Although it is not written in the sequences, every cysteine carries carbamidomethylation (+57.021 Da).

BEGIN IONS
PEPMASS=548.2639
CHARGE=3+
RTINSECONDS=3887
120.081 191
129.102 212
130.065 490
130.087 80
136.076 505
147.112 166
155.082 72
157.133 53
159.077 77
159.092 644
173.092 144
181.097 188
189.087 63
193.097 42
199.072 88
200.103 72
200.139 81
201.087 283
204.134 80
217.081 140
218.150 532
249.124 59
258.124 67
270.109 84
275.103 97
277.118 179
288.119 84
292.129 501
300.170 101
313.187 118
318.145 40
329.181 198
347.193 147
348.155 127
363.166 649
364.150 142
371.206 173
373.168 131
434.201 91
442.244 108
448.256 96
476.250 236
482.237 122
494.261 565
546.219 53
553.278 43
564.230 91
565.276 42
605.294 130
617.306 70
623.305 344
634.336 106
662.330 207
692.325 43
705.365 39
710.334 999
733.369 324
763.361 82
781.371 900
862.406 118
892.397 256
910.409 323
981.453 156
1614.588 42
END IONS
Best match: YQALWAQ[Deamidated]ASEFEAK (99%)
Modified residues: deamidation on Q7
Molecular formula: C76H107N17O24
Theoretical neutral mass: 1641.7675 Da
Mass error: +1.4 ppm
Matched intensity: 87%
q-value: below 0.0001
Species: Sordaria macrospora
Stretches of unproven order: Y1-Q2
Peaks accounted for: y(6) 710.334, y(7) 781.371, b(3) 363.166, imm(W) 159.092, y(4) 494.261, y(2) 218.150, imm(Y) 136.076, b(2) 292.129, y(5) 623.305, b(6) 733.369, y(8) 910.409, AQ[Deamidated] internal 201.087, y(8)-H2O 892.397, b(4) 476.250, y(1)-H2O 129.102, b(5) 662.330, y(3)-H2O 329.181, imm(F) 120.081, EF internal 277.118, ALW internal 371.206, y(1) 147.112, y(9) 981.453, y(3) 347.193, AQ[Deamidated]-CO internal 173.092, SEF internal 364.150, SE internal 217.081, y(5)-H2O 605.294, FEA internal 348.155, b(7) 862.406, QAL internal 313.187, ALWA internal 442.244, a(5) 634.336, LW internal 300.170, b(2)-NH3 275.103, a(4) 448.256, SE-H2O internal 199.072, Q[Deamidated]AS internal 288.119, Q[Deamidated]AS-H2O internal 270.109, y(7)-H2O 763.361, y(2)-H2O 200.139, y(1)-NH3 130.087, AS internal 159.077, QA internal 200.103, WA internal 258.124, SE-CO internal 189.087, EF-CO internal 249.124, y(6)-H2O 692.325

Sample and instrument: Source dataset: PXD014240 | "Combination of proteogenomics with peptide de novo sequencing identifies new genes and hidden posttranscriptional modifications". Taxonomy: Sordaria macrospora. The sample: strain: R19027 (wild type); genotype: wild type; genome: PRJNA391581; material: mycelium; time: 7 days; medium: BMM liquid medium; method: trypsin digestion, pH 8. Digest: trypsin.